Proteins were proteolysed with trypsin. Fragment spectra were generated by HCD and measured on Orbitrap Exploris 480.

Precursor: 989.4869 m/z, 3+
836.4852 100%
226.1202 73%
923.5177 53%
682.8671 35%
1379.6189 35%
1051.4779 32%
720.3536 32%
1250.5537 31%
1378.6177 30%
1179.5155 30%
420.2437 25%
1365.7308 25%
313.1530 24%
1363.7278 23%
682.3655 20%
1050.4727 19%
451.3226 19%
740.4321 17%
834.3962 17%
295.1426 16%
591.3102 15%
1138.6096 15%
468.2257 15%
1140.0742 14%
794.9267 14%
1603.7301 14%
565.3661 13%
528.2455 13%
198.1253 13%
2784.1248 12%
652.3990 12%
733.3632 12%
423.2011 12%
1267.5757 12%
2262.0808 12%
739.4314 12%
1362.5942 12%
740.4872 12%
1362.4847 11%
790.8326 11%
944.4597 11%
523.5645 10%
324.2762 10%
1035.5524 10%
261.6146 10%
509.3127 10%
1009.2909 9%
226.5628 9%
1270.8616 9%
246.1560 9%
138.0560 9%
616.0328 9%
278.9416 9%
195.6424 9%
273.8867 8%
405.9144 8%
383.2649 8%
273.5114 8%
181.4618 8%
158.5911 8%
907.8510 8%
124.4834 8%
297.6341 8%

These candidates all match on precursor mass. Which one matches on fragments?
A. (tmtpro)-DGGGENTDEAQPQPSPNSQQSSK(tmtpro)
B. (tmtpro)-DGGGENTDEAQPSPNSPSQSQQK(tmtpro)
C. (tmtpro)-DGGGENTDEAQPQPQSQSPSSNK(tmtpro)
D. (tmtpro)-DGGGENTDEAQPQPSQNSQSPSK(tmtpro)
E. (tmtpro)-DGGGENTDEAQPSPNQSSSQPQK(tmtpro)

Candidate C. Matched b and y ion counts: 13 for A, 10 for B, 19 for C, 13 for D and 10 for E.

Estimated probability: 99%
Peak identities: int(QP-CO) at 198.13, int(QP) at 226.12, int(PQS-H2O) at 295.14, int(PQS) at 313.15, b1 at 420.24, y1 at 451.32, int(PQSQS) at 528.25, y2 at 565.37, b4 at 591.31, y3 at 652.40, y10(2+) at 682.37, b5 at 720.35, y4 at 739.43, y12(2+) at 794.93, b6 at 834.40, y5 at 836.49, y6 at 923.52, b8 at 1050.47, y8 at 1138.61, b9 at 1179.52, b10 at 1250.55, y10 at 1363.73, b11 at 1378.62, b11+i at 1379.62, b13 at 1603.73